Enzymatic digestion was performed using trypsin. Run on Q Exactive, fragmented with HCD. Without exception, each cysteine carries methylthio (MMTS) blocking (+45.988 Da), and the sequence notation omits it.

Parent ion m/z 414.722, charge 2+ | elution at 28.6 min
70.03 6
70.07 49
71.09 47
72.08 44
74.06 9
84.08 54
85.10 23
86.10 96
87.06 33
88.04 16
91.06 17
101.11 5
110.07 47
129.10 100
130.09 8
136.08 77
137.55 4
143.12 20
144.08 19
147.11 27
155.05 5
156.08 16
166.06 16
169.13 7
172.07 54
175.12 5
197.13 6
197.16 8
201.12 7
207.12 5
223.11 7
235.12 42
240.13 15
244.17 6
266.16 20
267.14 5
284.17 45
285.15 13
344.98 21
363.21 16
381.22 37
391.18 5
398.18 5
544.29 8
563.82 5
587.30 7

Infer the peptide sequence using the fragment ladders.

The precursor appears at m/z 414.722 with charge 2+; its neutral mass is 827.429 Da.

y series, read from the C-terminus, beginning at water plus a proton (19.018):
y1 147.11: +128.09 = K
y2 284.17: +137.06 = H
y3 381.22: +97.05 = P
y4 544.29: +163.07 = Y
Mass difference, last y ion to MH+: 284.15 = a mass that would fit F + H, or Q + R

b-ion series, N-terminus onward, starting at 1.007 (a proton):
b2 172.07: +171.06 = a mass that would fit G + N
b3 285.15: +113.08 = L/I

Sequence with mass gaps: [171.06]LYPHK. Any L could be I.

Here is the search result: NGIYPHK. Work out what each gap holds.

171.06 Da is NG, whose residues add up to 171.064.
Peptide mass: 827.429 Da (calculated).

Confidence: 98%
Ion assignments: 70.07 Imm-P, 84.08 Imm-K-NH3, 86.10 Imm-L/I, 87.06 a1, 101.11 Imm-K, 110.07 Imm-H, 129.10 y1-H2O, 130.09 y1-NH3, 136.08 Imm-Y, 144.08 a2, 147.11 y1, 155.05 b2-NH3, 172.07 b2, 235.12 int(PH), 266.16 y2-H2O, 267.14 b3-H2O, 284.17 y2, 285.15 b3, 363.21 y3-H2O, 381.22 y3, 398.18 int(YPH), 544.29 y4